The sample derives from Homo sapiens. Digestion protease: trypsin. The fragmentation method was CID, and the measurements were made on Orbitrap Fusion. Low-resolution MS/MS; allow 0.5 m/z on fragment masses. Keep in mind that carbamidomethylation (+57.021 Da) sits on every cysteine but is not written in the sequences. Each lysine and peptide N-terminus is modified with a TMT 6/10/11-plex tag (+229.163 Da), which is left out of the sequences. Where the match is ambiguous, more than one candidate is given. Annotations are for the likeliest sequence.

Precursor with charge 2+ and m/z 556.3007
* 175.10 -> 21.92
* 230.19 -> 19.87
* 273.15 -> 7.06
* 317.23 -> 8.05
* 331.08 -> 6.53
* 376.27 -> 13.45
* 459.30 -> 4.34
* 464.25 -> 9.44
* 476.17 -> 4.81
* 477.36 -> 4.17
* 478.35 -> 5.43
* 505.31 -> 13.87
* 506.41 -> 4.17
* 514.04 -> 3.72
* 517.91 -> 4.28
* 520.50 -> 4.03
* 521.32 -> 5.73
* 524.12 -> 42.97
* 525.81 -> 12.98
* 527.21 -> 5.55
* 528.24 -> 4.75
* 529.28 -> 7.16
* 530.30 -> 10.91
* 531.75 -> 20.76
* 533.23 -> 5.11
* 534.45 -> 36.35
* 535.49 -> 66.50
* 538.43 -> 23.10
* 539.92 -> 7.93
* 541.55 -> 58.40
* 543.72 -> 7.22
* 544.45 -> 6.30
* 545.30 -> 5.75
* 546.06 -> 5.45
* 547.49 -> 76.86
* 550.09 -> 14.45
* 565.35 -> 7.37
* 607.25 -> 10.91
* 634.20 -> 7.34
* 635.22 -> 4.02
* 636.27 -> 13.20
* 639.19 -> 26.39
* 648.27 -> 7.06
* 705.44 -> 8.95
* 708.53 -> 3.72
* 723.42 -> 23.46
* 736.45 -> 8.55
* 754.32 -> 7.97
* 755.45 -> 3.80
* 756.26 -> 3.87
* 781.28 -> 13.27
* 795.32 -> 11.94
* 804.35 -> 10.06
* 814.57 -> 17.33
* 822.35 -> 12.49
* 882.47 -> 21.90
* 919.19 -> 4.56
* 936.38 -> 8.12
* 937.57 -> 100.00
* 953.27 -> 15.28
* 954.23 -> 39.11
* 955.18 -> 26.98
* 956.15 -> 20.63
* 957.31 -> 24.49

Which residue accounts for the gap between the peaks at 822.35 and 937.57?
Here the gap is 115.22, a match for aspartate (D) with its residue mass of 115.03.

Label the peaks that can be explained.
* 175.10 = y1
* 476.17 = y4
* 648.27 = y6
* 795.32 = y7
* 317.23 = b1
* 464.25 = b2
* 565.35 = b3
* 636.27 = b4
* 723.42 = b5
* 822.35 = b6
* 937.57 = b7
* 273.15 = y2-NH3
* 459.30 = y4-NH3
* 529.28 = y5-H2O
* 530.30 = y5-NH3
* 705.44 = b5-H2O
* 804.35 = b6-H2O

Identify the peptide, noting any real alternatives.
  SFTASVDR (confidence 99%)

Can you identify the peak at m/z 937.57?
Ion: b7. m/z: 937.57. Corresponds to the first 7 residues (SFTASVD), charge 1+.

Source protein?
Nucleolar protein 11 (NOL11, Q9H8H0), residues 206 to 213.